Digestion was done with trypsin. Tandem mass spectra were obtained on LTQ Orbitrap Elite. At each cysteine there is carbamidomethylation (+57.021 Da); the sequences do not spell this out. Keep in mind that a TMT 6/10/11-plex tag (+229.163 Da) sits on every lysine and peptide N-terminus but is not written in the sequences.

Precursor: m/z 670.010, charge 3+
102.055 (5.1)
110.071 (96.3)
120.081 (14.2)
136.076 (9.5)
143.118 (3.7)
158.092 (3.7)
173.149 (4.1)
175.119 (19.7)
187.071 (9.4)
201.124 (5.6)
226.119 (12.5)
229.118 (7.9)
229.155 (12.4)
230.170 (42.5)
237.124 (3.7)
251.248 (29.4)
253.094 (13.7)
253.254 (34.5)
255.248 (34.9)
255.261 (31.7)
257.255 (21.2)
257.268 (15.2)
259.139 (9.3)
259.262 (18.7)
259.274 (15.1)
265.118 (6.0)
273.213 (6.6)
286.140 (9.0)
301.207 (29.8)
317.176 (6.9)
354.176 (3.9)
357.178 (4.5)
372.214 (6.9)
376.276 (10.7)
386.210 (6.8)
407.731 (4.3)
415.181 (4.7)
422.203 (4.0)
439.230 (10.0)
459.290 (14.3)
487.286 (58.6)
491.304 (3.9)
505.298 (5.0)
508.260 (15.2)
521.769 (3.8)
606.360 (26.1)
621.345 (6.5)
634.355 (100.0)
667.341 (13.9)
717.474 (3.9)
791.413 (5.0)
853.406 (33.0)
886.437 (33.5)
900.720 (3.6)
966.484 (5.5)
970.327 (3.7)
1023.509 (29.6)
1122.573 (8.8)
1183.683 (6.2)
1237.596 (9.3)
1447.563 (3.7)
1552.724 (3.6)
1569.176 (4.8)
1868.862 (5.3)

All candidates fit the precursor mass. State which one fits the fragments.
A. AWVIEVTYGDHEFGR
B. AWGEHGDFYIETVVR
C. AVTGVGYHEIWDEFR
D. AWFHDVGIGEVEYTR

(D)

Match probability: 99%
Identified fragments: 634.36 (b3), 110.07 (imm H), 487.29 (b2), 230.17 (cleaved tag), 886.44 (b5), 853.41 (y7), 301.21 (b1), 1023.51 (y9), 606.36 (a3), 175.12 (y1), 459.29 (a2), 120.08 (imm F), 667.34 (y5), 253.09 (HD internal), 439.23 (y3), 136.08 (imm Y), 187.07 (GE internal), 259.14 (y2-NH3), 1237.60 (y11), 286.14 (GEV internal), 1122.57 (y10), 229.12 (EV internal), 386.21 (b4++), 273.21 (a1), 265.12 (YT internal), 201.12 (EV-CO internal), 966.48 (y8), 102.06 (imm E), 415.18 (GEVE internal), 357.18 (GIGE internal), 422.20 (y3-NH3), 521.77 (b7++), 237.12 (YT-CO internal), 158.09 (y1-NH3)